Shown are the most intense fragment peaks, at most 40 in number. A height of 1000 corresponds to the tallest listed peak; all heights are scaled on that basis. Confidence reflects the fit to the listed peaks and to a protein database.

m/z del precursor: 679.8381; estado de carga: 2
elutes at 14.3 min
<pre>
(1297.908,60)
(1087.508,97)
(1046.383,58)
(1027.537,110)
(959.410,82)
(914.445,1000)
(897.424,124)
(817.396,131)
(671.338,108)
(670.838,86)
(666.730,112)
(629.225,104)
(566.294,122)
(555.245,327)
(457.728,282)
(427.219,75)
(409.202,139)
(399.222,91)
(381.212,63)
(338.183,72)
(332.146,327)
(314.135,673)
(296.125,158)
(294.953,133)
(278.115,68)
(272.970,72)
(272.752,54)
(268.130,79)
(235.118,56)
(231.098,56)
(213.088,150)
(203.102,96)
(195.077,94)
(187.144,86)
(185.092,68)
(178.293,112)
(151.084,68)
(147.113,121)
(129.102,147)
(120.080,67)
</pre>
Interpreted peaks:
- y1, 147.113
- y3, 381.212
- y5, 566.294
- y7, 817.396
- y7^2, 409.202
- y8, 914.445
- y8^2, 457.728
- y9, 1027.537
- b2, 231.098
- b3, 332.146
- y1-H2O, 129.102
- y8-NH3, 897.424
- b2-H2O, 213.088
- b3-H2O, 314.135
- b4-H2O, 427.219
- a2, 203.102
- parent-H2O^2, 670.838
- int PH, 235.118
- F immonium, 120.080
- parent-H2O^2 iso1, 671.338
Rank 1: ETTLPHNGQSFK
Confidence: 0.99
PTMs: none; Calculated monoisotopic mass: 1357.6626 Da; Bond coverage: 7 of 11; Observed mass: 1357.662 Da

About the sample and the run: Origin (species): Xenopus laevis. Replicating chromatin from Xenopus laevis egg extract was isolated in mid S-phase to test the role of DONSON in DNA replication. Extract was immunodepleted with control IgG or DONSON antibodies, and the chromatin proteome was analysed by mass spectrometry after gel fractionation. Experimental condition: material: egg extract replicating chromatin; fraction: band 07. The protein sample was treated with trypsin for digestion. Which instrument? Orbitrap Fusion Lumos.